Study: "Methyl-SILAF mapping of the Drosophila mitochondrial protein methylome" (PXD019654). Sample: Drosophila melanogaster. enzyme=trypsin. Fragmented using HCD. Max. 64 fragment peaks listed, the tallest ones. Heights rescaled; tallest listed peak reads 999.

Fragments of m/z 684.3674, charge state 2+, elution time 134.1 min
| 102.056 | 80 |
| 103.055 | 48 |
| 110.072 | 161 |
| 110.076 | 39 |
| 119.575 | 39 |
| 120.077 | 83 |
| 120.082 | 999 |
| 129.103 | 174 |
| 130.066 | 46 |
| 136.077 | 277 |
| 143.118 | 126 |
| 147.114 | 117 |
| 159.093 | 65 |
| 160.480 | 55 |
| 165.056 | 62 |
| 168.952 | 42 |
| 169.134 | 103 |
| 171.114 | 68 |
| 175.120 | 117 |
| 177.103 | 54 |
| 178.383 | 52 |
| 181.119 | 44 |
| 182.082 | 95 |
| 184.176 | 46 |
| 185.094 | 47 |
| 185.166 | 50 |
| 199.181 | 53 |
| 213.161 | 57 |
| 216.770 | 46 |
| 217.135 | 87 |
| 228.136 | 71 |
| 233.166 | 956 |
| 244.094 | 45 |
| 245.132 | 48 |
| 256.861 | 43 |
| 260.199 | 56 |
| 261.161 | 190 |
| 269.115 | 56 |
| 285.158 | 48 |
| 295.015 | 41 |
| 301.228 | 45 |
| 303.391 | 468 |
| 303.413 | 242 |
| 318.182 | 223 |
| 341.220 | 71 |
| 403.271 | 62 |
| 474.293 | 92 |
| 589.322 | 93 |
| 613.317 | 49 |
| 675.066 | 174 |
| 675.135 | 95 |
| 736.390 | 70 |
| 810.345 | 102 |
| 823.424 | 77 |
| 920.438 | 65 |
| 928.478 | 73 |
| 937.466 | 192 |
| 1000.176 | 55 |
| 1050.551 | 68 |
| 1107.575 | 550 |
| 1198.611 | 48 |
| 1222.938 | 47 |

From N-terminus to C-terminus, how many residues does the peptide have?
12 amino acid residues.

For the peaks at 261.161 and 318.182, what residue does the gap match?
That is a gap of 57.021, so it matches glycine (G) (residue mass 57.021).

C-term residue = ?
Lysine [K].

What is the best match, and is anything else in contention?
FIGLNSFDDVLK
Certainty: 99%

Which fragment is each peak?
120.08 (immonium F), 233.17 (a2), 1107.58 (y10), 318.18 (b3), 937.47 (y8), 261.16 (b2), 129.10 (y1-H2O), 143.12 (int. IG-CO), 147.11 (y1), 589.32 (y5), 474.29 (y4), 823.42 (y7), 228.14 (int. LN), 736.39 (y6), 171.11 (int. IG), 1050.55 (y9), 920.44 (y8-NH3), 213.16 (int. VL), 260.20 (y2), 185.17 (int. VL-CO), 285.16 (int. GLN)

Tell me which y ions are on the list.
y1, y2, y4, y5, y6, y7, y8, y9 and y10.

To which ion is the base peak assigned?
mz=120.082; ion=immonium F; description=the immonium ion of phenylalanine

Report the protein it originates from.
D-2-hydroxyglutarate dehydrogenase, mitochondrial (CG3835, A0A0F6QCQ6), residues 297 to 308 (not unique: other genes encoding it, 1).